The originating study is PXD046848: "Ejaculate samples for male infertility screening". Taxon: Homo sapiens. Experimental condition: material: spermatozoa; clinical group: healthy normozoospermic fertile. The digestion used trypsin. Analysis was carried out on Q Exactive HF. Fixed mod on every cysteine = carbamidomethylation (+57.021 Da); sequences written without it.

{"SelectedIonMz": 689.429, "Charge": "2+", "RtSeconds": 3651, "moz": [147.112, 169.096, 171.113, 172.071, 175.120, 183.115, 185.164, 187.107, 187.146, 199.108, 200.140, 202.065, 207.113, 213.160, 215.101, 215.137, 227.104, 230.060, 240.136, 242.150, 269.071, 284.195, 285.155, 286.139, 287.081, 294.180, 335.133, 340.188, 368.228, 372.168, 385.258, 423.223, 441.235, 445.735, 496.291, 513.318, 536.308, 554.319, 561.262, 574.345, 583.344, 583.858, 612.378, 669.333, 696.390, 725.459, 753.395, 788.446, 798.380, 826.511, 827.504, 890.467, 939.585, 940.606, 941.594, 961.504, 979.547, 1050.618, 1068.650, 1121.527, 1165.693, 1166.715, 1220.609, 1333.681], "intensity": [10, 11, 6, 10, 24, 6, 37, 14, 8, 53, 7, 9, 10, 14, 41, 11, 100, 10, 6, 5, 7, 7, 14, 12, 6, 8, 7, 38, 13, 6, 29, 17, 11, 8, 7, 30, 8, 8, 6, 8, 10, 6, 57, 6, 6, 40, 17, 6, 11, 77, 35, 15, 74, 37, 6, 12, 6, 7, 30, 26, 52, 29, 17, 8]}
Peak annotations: 175.120 -> y1 +R, 385.258 -> y3 +PL, 513.318 -> y4 +Q, 612.378 -> y5 +V, 725.459 -> y6 +L, 826.511 -> y7 +T, 939.585 -> y8 +L, 1068.650 -> y9 +E, 1165.693 -> y10 +P, 583.344 -> y10++, 213.160 -> b2 +VL, 368.228 -> y3-NH3, 496.291 -> y4-NH3, 1050.618 -> y9-H2O, 574.345 -> y10-H2O++, 185.164 -> a2, 187.146 -> int. LT-CO, 199.108 -> int. PE-CO, 215.137 -> int. LT, 227.104 -> int. PE, 340.188 -> int. LPE, 441.235 -> int. PELT, 554.319 -> int. PELTL
Proposed sequence: VLPELTLVQPLR
How sure: 99%
Mods: none
Elemental formula: C64H112N16O17
Calculated mass: 1376.8391 Da
Backbone bonds with an ion: 9 of 11
Taxon: Homo sapiens
Neutral mass: 1376.843 Da
Order taken from the database: V1-L2, P10-L11